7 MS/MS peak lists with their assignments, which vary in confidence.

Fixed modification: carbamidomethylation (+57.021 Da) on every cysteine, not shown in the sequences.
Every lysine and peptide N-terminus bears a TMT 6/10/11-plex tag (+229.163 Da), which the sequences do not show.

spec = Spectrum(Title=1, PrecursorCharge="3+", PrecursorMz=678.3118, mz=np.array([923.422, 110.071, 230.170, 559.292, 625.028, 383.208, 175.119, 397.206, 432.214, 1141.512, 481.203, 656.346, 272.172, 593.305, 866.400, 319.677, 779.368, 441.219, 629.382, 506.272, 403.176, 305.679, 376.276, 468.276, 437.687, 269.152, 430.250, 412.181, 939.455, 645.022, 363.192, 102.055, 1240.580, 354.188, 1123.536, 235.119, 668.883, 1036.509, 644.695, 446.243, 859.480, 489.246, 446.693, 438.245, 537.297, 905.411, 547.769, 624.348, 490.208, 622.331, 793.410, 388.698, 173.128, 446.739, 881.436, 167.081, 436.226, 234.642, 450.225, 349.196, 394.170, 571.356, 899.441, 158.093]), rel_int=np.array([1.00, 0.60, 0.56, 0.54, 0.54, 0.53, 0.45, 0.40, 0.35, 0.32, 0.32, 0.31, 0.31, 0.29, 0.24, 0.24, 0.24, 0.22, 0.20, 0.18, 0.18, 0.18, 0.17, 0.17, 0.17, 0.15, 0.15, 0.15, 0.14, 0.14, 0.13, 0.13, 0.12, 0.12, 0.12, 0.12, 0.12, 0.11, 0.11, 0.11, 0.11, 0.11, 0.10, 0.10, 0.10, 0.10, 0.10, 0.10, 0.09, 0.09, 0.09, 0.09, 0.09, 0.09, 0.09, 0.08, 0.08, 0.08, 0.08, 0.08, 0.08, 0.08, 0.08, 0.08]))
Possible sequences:
1) THS(ph)TSSSIGSGESPFSR (confidence 95%)
Labelled peaks:
y1: 175.12
y4: 506.27
y5: 593.31
y7: 779.37
y8: 866.40
y9: 923.42
y10: 1036.51
y11: 1123.54
b2: 468.28
b2++: 234.64
b5++: 412.18
y1-NH3: 158.09
y4-NH3: 489.25
y9-H2O: 905.41
b3-H3PO4: 537.30
b3-H3PO4++: 269.15
b4-H3PO4++: 319.68
b5-H3PO4++: 363.19
b5-H2O++: 403.18
b6-H2O++: 446.69
b7-H3PO4: 899.44
b7-H3PO4++: 450.23
b7-H2O++: 490.21
immonium E: 102.06
immonium H: 110.07
whole tag: 230.17

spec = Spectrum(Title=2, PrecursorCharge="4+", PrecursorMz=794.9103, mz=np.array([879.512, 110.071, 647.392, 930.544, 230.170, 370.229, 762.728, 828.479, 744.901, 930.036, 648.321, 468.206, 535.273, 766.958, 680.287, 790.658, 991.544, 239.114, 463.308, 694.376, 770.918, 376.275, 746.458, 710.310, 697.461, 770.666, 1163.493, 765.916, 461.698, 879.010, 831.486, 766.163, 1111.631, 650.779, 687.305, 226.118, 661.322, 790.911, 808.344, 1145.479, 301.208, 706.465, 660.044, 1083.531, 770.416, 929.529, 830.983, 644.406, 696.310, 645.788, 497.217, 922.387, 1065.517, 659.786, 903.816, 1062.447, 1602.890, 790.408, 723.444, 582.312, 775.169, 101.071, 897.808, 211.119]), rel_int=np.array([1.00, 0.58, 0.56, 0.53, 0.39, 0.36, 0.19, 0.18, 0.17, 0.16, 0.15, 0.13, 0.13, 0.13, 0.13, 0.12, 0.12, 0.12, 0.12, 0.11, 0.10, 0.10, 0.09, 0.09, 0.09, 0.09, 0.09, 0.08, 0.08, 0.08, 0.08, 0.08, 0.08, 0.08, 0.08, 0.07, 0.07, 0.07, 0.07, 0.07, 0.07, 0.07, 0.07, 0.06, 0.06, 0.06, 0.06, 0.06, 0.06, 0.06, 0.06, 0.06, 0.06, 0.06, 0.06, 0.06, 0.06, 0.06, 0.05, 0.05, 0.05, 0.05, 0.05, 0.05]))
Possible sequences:
1) AS(ph)PDQNASTHTPQSSAKPSVPSSK (confidence 99%)
Labelled peaks:
y1: 376.28
y2: 463.31
y4: 647.39
y5: 746.46
y7: 930.54
y8++: 644.41
y10++: 723.44
y11++: 766.96
y12++: 830.98
y13++: 879.51
y14++: 930.04
y22+++: 903.82
b1: 301.21
b2: 468.21
b4: 680.29
b5: 808.34
b6: 922.39
b10++: 659.79
b11++: 710.31
b2-H3PO4: 370.23
b4-H3PO4: 582.31
b8-H2O: 1062.45
b9-H3PO4: 1083.53
b9-H2O: 1163.49
b10-H2O++: 650.78
b11-H3PO4++: 661.32
parent-H3PO4++++: 770.42
parent-H2O++++: 790.41
parent-NH3++++: 790.66
int(TH-CO): 211.12
int(PQ): 226.12
int(TH): 239.11
int(PQSSAK): 828.48
immonium Q: 101.07
immonium H: 110.07
whole tag: 230.17
parent-H3PO4++++ M+1: 770.67
parent-H3PO4++++ M+2: 770.92
parent-NH3++++ M+1: 790.91
y12++ M+1: 831.49

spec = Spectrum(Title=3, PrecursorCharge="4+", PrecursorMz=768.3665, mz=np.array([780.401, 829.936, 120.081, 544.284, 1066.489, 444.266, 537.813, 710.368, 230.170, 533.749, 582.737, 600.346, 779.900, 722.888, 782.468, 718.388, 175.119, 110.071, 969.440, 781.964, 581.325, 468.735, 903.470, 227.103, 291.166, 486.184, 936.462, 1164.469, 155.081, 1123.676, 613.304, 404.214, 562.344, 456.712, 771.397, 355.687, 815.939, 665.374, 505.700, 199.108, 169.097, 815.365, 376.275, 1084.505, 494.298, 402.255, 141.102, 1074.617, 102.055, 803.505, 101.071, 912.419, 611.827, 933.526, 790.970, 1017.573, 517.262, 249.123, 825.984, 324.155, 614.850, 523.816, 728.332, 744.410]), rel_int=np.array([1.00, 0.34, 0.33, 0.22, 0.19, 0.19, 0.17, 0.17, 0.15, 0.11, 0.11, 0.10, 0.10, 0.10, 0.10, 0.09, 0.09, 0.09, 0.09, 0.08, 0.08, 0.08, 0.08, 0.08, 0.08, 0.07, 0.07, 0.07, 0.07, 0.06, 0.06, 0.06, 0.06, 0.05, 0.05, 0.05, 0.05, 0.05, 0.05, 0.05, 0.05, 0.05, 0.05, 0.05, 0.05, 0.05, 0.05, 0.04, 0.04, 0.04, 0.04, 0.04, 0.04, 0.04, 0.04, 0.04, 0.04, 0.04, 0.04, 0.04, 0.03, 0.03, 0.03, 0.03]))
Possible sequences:
1) SKEPSSPGTDDVFTPGPSDS(ph)PGSQR (confidence 98%)
Labelled peaks:
y1: 175.12
y5: 544.28
y9++: 505.70
y11: 1164.47
y11++: 582.74
b3: 803.51
b3++: 402.26
b5++: 494.30
b6: 1074.62
b6++: 537.81
b8++: 614.85
b9++: 665.37
b10++: 722.89
b11++: 780.40
b12++: 829.94
b13++: 903.47
y6-H3PO4: 613.30
y7-H3PO4: 728.33
y8-H3PO4: 815.37
y9-H3PO4: 912.42
y9-H3PO4++: 456.71
y10-H3PO4: 969.44
y11-H3PO4: 1066.49
y11-H3PO4++: 533.75
b11-H2O++: 771.40
int(PG): 155.08
int(TP): 199.11
int(EP): 227.10
int(FT): 249.12
int(PGTDD): 486.18
immonium Q: 101.07
immonium E: 102.06
immonium F: 120.08
whole tag: 230.17

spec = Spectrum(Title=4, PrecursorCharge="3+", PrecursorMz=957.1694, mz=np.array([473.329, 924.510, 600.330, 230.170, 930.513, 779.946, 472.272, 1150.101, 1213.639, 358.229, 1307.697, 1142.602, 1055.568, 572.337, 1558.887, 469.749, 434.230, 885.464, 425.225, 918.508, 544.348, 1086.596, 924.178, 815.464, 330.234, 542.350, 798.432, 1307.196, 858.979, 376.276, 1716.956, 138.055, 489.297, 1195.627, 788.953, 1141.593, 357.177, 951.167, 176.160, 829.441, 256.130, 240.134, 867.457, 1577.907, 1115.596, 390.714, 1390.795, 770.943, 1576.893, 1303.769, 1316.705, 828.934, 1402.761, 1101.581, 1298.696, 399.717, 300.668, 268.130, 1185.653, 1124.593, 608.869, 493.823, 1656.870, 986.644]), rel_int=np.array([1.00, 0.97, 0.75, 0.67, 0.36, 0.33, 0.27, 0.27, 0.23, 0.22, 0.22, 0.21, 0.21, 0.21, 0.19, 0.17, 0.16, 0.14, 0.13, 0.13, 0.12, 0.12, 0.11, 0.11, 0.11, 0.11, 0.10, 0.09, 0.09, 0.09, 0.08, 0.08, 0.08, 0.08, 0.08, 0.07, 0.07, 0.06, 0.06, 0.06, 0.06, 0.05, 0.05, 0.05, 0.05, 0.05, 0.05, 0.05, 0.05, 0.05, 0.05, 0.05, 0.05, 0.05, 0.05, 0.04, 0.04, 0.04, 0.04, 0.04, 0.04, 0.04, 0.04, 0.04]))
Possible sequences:
1) QNQPTSAVSAPASSETSKS(ph)PK (confidence 98%)
Labelled peaks:
y1: 376.28
y2: 473.33
y11: 1656.87
y11++: 828.93
b1: 358.23
b2: 472.27
b3: 600.33
b5: 798.43
b6: 885.46
b8: 1055.57
b9: 1142.60
b10: 1213.64
b18++: 1115.60
y3-H3PO4: 542.35
y5-H3PO4: 986.64
y5-H3PO4++: 493.82
y6-H3PO4++: 544.35
y7-H3PO4++: 608.87
y8-H3PO4: 1303.77
y9-H3PO4: 1390.80
y11-H3PO4: 1558.89
y11-H3PO4++: 779.95
y12-H3PO4++: 815.46
y13-H3PO4: 1716.96
y13-H3PO4++: 858.98
y18-H3PO4++: 1086.60
b6-H2O: 867.46
b9-H2O: 1124.59
b10-H2O: 1195.63
b19-H3PO4++: 1150.10
a1: 330.23
a3: 572.34
parent-H3PO4+++: 924.51
parent-H2O+++: 951.17
int(APA): 240.13
int(SAP): 256.13
int(PTSA): 357.18
whole tag: 230.17
y11++ M+1: 829.44

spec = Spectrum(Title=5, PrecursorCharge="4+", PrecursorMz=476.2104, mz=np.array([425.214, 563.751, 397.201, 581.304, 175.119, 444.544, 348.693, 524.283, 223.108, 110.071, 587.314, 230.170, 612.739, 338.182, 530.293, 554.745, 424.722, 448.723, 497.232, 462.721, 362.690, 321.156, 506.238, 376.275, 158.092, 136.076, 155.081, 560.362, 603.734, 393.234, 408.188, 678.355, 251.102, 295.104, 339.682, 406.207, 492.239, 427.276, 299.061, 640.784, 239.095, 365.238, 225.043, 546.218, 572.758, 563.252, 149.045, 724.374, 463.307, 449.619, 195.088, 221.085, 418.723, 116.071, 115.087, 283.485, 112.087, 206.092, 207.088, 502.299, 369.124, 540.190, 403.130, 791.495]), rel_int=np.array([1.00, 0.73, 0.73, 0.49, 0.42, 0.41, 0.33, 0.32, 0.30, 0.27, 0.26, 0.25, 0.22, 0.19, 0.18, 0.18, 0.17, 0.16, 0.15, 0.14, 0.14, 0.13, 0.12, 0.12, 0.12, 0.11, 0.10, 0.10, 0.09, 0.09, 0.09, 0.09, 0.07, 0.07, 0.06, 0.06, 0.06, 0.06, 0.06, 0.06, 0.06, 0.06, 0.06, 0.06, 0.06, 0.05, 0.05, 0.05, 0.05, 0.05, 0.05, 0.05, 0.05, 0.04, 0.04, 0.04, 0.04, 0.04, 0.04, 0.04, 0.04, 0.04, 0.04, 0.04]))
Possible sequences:
1) YHGHSMS(ph)DPGVSYR (confidence 90%)
2) YHGHS(ph)MSDPGVSYR (confidence 10%)
Labelled peaks (best match):
y1: 175.12
y2: 338.18
y3: 425.21
y4: 524.28
y5: 581.30
y6: 678.36
y6++: 339.68
y9++: 546.22
b1: 393.23
b2: 530.29
b3: 587.31
b4: 724.37
b4++: 362.69
b5++: 406.21
b8++: 612.74
y1-NH3: 158.09
y2-NH3: 321.16
y3-NH3: 408.19
b6-H2O++: 462.72
b7-H3PO4++: 506.24
b8-H3PO4++: 563.75
b8-H2O++: 603.73
b10-H3PO4++: 640.78
a1: 365.24
a2: 502.30
int(PG): 155.08
int(HG): 195.09
int(SY-CO): 223.11
int(SY): 251.10
immonium H: 110.07
immonium R-NH3: 112.09
immonium Y: 136.08
whole tag: 230.17

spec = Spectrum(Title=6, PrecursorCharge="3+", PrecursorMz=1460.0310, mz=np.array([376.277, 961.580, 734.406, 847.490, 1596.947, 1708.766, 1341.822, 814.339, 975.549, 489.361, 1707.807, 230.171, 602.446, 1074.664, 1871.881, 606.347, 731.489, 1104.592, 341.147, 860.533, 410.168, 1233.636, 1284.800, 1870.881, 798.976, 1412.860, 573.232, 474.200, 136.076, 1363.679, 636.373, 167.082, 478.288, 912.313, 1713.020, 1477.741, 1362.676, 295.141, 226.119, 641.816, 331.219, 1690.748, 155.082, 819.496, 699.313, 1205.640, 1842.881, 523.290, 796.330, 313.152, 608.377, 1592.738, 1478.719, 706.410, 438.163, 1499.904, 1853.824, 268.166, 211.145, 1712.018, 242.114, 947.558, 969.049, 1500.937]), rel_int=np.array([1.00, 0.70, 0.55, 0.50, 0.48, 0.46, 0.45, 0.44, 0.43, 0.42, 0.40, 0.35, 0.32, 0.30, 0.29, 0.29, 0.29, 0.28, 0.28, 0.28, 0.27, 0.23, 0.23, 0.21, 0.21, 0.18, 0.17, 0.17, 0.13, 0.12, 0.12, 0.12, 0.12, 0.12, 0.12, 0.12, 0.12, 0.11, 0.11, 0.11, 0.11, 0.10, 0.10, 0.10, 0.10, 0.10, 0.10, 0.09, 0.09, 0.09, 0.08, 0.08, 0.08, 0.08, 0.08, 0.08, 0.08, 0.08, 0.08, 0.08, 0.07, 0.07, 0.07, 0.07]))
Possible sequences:
1) TFQQIQEEEDDDYPGSYS(ph)PQDPSAGPLLTEELIK (confidence 75%)
2) TFQQIQEEEDDDYPGS(ph)YSPQDPSAGPLLTEELIK (confidence 20%)
Labelled peaks (best match):
y1: 376.28
y2: 489.36
y3: 602.45
y4: 731.49
y5: 860.53
y6: 961.58
y7: 1074.66
y9: 1284.80
y10: 1341.82
y11: 1412.86
y12: 1499.90
y13: 1596.95
y13++: 798.98
y16++: 969.05
b1: 331.22
b2: 478.29
b3: 606.35
b4: 734.41
b5: 847.49
b6: 975.55
b7: 1104.59
b8: 1233.64
b9: 1362.68
b11: 1592.74
y21-H3PO4++: 1205.64
b12-NH3: 1690.75
a4: 706.41
a5: 819.50
a6: 947.56
int(PG): 155.08
int(PL): 211.15
int(PQ): 226.12
int(PGS): 242.11
int(GPL): 268.17
int(PSAG): 313.15
int(PQD): 341.15
int(PSAGPL): 523.29
immonium Y: 136.08
whole tag: 230.17
b9 M+1: 1363.68

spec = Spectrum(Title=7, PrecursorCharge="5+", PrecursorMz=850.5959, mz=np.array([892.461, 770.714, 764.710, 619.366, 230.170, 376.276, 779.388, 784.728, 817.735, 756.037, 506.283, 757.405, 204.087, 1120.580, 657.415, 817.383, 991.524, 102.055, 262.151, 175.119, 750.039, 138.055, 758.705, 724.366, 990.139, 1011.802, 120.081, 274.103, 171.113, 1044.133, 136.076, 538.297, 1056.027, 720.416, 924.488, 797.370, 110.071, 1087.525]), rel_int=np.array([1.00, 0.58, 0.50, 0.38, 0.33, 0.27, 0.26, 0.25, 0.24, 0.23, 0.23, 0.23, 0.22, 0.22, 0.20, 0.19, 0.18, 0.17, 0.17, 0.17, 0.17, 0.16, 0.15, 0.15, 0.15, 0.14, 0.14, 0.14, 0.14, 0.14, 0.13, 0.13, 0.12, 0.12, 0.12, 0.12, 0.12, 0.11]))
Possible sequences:
1) EFITGDVEPTDAESAWHS(ph)ENEEDDKLAGDM(ox)K (confidence 80%)
2) EFITGDVEPTDAES(ph)AWHSENEEDDKLAGDM(ox)K (confidence 5%)
Labelled peaks (best match):
y1: 376.28
b2: 506.28
b3: 619.37
b4: 720.42
b6: 892.46
b7: 991.52
b8: 1120.58
y15-H3PO4++: 1087.53
int(TGD): 274.10
int(DKLA): 657.42
immonium E: 102.06
immonium H: 110.07
immonium F: 120.08
whole tag: 230.17

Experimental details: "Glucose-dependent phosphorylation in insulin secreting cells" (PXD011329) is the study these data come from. This one is from Rattus norvegicus. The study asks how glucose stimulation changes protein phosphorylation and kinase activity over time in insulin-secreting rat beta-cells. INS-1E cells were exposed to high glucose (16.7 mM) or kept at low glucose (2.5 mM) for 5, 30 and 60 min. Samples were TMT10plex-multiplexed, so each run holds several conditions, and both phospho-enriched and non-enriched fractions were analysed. Proteins were digested with trypsin. What were the spectra measured on? LTQ Orbitrap Elite.